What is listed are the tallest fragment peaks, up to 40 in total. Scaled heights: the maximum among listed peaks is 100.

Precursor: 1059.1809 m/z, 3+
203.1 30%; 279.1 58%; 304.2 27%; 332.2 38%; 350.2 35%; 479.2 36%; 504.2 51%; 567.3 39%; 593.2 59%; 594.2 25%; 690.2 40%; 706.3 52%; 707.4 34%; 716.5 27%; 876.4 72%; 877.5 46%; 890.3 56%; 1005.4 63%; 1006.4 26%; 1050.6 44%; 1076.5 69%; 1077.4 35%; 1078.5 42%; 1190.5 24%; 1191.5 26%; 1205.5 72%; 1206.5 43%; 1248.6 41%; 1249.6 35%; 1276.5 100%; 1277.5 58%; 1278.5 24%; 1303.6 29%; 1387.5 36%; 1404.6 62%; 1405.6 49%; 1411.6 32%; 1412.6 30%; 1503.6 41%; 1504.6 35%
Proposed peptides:
1. MVTLMQEKNDLQLQVQAEADSLADAEER | firm
Calculated mass: 3174.5173 Da
Bonds covered: 14 of 27
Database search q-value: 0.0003
Source protein: Myosin-1 (MYH1, P12882)
Protein positions: 881-908
Order not shown by the fragments: M1-T3, L4-D10, L13-Q14, S21-L22, A23-D24, A25-E26, E27-R28
Identified fragments:
304.2	y2
504.2	y4
690.2	y6
890.3	y8
1005.4	y9
1076.5	y10
1205.5	y11
1276.5	y12
1404.6	y13
1503.6	y14
332.2	b3
1190.5	b10
1303.6	b11
716.5	b12^2
1050.6	b18^2
203.1	a2
1006.4	y9 13C
1077.4	y10 13C
1206.5	y11 13C
1277.5	y12 13C
1405.6	y13 13C
1504.6	y14 13C

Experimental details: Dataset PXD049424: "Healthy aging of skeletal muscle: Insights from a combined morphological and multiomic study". Sample source (organism): Homo sapiens. Cryosections lysed in SDS buffer with sonication, reduced (TCEP), alkylated (IAA), S-Trap trypsin digestion; nano-LC C18 120 min gradient, DIA acquisition on Orbitrap with iRT standards; MaxQuant library-based LFQ. The sample: material: skeletal muscle biopsy; clinical group: healthy (no neuromuscular disorder); extract: whole tissue protein lysate, tryptic digest. The protein sample was treated with trypsin for digestion. Spectra were recorded on Orbitrap Fusion Lumos using HCD fragmentation. Fragment m/z values are accurate only to about 0.5.